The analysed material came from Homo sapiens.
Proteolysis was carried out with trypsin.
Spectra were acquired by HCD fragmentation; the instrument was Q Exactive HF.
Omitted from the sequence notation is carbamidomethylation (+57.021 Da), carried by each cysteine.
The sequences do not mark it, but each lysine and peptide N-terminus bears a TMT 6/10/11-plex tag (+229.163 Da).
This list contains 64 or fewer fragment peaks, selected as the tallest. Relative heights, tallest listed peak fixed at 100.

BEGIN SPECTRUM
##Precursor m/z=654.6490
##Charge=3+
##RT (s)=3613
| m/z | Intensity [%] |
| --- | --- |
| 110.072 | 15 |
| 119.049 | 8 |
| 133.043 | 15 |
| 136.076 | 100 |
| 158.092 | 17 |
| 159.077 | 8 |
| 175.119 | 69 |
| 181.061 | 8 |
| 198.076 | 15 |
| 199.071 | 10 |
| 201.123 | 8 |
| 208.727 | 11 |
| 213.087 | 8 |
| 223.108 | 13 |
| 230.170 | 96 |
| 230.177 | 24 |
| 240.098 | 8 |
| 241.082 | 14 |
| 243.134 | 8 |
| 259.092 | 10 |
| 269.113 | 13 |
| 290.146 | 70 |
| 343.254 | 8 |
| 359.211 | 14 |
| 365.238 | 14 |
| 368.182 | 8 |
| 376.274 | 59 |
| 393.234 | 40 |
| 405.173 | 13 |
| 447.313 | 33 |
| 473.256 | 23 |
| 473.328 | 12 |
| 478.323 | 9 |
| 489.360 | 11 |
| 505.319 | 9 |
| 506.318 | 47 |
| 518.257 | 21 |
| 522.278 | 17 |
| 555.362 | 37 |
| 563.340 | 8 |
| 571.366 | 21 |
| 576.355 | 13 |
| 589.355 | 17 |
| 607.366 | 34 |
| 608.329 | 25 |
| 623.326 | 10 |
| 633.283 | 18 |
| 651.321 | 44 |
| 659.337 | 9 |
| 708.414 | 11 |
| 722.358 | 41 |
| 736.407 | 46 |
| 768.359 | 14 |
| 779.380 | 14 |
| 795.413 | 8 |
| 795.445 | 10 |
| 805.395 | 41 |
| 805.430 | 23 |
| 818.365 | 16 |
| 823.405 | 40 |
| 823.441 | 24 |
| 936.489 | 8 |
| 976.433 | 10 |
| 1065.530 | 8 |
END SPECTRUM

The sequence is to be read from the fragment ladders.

The 3+ precursor at m/z 654.6490 corresponds to a neutral mass of 1960.925 Da.

Take water plus a proton (19.018) as the start and read the y series from the C-terminus:
y1 175.119: +156.101 = R
y2 290.146: +115.027 = D
y3 405.173: +115.027 = D
y4 518.257: +113.084 = L/I
y5 633.283: +115.026 = D
y7 818.365: +185.082 = possibly A + N, or G + Q (order not shown)
y9 976.433: +158.068 = possibly A + S, or G + T (order not shown)
Subtracting the last y ion from MH+: 985.50 = a gap (residues unknown)

b ladder, starting at 1.007 for a proton, read from the N-terminus:
b1 393.234: +392.227 = Y with the terminal +229.16
b2 506.318: +113.084 = L/I
b3 607.366: +101.048 = T
b4 736.407: +129.041 = E
b5 823.441: +87.034 = S

Given the precursor mass, the b ion at 823.441 and the y ion at 976.433 break bonds that are 163.07 apart: Y

Together the steps give YLTESY{158.068}{185.082}DLDDR, with each open stretch written as its mass. Each L may be isoleucine.

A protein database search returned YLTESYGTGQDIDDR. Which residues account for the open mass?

158.068 = GT (calculated 158.069)
185.082 = GQ (calculated 185.080)
The whole peptide comes to 1960.922 Da, against 1960.925 measured.

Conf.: 99%
Peak assignments: 175.119 y1, 290.146 y2, 405.173 y3, 518.257 y4, 633.283 y5, 818.365 y7, 976.433 y9, 393.234 b1, 506.318 b2, 607.366 b3, 736.407 b4, 823.441 b5, 158.092 y1-NH3, 589.355 b3-H2O, 805.430 b5-H2O, 365.238 a1, 478.323 a2, 708.414 a4, 795.445 a5, 159.077 int(GT), 136.076 Imm-Y, 230.170 whole tag